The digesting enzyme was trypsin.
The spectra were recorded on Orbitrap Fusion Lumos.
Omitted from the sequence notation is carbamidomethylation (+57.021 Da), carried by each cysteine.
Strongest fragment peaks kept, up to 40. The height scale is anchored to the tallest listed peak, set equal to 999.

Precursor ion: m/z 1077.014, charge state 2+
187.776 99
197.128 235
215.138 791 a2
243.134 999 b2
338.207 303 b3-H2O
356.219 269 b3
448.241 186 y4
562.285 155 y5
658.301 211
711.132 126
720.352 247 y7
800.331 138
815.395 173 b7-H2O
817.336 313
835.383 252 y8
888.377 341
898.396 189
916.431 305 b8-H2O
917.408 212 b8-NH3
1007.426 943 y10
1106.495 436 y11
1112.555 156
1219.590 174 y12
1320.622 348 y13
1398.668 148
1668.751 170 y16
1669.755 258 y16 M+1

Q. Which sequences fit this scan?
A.
- ELLESNFTLVGDDGTNKEAT [0.99]

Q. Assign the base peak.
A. m/z 243.134 = b2; the first 2 residues (EL), charge 1+.

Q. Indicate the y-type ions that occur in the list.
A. y4, y5, y7, y8, y10, y11, y12, y13 and y16.

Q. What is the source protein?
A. PAT complex subunit CCDC47 (CCDC47, Q96A33), residues 173 to 192.